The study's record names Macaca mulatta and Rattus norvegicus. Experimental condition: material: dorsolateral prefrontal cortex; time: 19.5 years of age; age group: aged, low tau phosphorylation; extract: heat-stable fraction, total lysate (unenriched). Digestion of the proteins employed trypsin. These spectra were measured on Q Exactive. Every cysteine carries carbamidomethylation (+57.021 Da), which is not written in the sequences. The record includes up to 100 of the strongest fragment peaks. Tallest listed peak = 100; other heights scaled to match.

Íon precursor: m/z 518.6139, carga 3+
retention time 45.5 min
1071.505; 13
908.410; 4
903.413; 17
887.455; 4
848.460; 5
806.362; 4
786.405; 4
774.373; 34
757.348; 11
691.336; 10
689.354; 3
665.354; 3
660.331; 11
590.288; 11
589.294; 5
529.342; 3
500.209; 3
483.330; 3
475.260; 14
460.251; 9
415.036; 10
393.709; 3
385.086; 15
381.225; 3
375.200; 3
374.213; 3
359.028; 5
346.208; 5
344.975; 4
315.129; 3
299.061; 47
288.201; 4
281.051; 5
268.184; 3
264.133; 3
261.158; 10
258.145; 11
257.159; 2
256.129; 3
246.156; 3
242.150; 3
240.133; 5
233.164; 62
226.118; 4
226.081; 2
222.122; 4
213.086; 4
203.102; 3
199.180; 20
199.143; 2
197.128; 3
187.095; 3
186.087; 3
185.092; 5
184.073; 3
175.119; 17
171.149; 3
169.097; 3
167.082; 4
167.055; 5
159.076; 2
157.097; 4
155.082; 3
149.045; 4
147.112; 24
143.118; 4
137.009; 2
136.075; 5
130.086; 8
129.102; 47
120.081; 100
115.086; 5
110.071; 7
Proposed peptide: IIKQPAPDTDTGAAR [near certain]
Theoretical neutral mass: 1552.8209 Da
Error: -0.7 ppm
Cleavages seen: 9 of 14
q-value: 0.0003
Protein's organism: Macaca mulatta
Order taken from the database: I1-Q4, P5-A6, G12-A13
Peaks accounted for:
  175.119 y1
  199.180 a2
  233.164 b4-H2O++
  246.156 y2
  374.213 y4
  475.260 y5
  483.330 b4
  590.288 y6
  691.336 y7
  806.362 y8
  903.413 y9
  1071.505 y11
Apparently also in the isolation window: FLNAENAQK, charge 2, m/z 517.77; its peaks: y1 147.112, b2 261.158, y3 346.208, b3 375.200, y4 460.251, y5 589.294, y6 660.331, y7 774.373, y8 887.455